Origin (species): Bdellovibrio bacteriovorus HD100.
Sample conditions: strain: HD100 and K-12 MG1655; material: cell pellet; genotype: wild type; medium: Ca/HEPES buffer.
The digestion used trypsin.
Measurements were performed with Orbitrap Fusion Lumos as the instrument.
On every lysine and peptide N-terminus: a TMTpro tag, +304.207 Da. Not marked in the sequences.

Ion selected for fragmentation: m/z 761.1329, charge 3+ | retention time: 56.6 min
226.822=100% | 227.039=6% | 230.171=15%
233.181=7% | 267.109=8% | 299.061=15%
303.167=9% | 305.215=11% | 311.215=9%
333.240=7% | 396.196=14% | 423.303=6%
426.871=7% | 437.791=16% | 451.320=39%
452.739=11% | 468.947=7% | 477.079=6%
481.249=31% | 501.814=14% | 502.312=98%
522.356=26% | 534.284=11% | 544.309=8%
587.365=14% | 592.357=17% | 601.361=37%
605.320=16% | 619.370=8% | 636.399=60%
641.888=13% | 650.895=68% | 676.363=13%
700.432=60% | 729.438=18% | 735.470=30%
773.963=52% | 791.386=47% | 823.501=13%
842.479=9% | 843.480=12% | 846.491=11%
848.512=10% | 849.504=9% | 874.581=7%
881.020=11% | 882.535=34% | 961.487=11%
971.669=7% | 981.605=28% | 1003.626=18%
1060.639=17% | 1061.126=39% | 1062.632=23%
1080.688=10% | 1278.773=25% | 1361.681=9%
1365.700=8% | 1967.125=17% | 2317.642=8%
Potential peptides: {"KHEPTVVFVNAK": "very high"}
Chemical formula: C87[13C]21H176N20[15N]6O26
Monoisotopic mass: 2280.3776 Da
Error: -0.3 ppm
Intensity explained: 53%
Taxon: Bdellovibrio bacteriovorus
Residues the ladder does not order: K1-H2, P4-T5
Fragment annotation: internal HE (267.109), intact tag (305.215), b2^2 (437.791), y1 (451.320), b3^2 (502.312), y2 (522.356), internal PTVVF (544.309), b5-18^2 (592.357), b5^2 (601.361), y3-17 (619.370), y3 (636.399), b6-18^2 (641.888), b6^2 (650.895), b7^2 (700.432), y4 (735.470), b8^2 (773.963), b9^2 (823.501), b2 (874.581), y5 (882.535), y6 (981.605), b3 (1003.626), y9 (1278.773)